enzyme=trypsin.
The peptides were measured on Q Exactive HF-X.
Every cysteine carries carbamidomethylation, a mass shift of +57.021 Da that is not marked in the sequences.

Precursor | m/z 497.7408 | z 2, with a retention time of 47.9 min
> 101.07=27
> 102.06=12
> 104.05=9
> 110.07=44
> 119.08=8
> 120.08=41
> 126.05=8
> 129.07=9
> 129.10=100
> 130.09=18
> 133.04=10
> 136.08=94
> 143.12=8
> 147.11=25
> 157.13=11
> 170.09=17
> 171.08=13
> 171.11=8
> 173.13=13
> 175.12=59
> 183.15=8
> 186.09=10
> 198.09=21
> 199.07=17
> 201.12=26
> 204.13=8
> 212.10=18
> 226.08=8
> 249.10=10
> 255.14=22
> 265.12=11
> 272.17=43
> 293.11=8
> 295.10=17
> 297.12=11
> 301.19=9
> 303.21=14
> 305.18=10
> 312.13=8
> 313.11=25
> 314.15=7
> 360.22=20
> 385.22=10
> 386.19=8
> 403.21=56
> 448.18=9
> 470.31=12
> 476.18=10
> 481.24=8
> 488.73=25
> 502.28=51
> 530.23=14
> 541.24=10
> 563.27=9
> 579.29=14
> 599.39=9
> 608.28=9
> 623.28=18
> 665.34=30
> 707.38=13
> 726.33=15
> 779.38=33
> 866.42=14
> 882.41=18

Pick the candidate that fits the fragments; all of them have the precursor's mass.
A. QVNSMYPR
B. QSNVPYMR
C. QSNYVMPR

Candidate C. Totals of matched b and y ions: 3 for A, 4 for B and 7 for C.

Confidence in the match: 0.99
Annotation: 175.12 = y1+ +R | 272.17 = y2+ +P | 403.21 = y3+ +M | 502.28 = y4+ +V | 665.34 = y5+ +Y | 779.38 = y6+ +N | 866.42 = y7+ +S | 255.14 = y2-NH3+ | 386.19 = y3-NH3+ | 198.09 = b2-H2O+ | 199.07 = b2-NH3+ | 312.13 = b3-H2O+ | 313.11 = b3-NH3+ | 476.18 = b4-NH3+ | 101.07 = a1+ | 488.73 = precursor-H2O++ | 104.05 = immonium M | 136.08 = immonium Y